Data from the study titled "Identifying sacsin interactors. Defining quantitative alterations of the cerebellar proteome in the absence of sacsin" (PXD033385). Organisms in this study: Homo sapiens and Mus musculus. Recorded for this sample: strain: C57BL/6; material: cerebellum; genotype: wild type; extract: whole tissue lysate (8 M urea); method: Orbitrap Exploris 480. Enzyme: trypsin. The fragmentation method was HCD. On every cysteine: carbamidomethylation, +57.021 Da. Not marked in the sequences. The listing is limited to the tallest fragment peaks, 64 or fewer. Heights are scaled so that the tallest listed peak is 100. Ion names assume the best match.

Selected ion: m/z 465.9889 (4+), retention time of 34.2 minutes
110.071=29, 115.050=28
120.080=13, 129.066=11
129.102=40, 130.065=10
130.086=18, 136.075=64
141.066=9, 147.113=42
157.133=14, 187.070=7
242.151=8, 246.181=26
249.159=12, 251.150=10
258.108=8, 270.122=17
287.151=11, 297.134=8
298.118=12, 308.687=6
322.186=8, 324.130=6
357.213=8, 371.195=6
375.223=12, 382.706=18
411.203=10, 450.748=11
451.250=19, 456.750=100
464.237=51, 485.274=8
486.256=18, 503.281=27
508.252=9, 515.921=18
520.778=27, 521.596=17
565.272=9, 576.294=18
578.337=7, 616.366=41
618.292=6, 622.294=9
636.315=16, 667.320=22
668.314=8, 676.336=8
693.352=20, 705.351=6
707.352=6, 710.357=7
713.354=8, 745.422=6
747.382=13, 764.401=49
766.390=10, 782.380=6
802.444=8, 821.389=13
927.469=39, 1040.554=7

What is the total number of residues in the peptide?
Residues: 17.

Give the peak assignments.
Imm-Y 136.075
y7^2+ 464.237
y6 764.401
y1 147.113
y1-H2O 129.102
y7 927.469
Imm-H 110.071
b2 115.050
y8^2+ 520.778
y9-NH3^2+ 576.294
y6^2+ 382.706
y1-NH3 130.086
y13^3+ 521.596
Imm-F 120.080
b9 821.389
y6-NH3 747.382
internal GA 129.066
b9^2+ 411.203
internal LH 251.150
b7 622.294
y12^2+ 713.354
internal QL 242.151
internal ALH 322.186
y5-NH3 676.336
internal ADA 258.108
y8 1040.554
y4 578.337
internal AD 187.070
internal HAD 324.130

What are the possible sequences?
GGALHADAQLYADRFQK
Posterior probability: 99%
Close rivals: n/a
Further peaks fit a co-eluting peptide: QWLQEVK, 2+, precursor 465.76. Ions: y2 246.181, y3 375.223, y4 503.281, y5 616.366, y6 802.444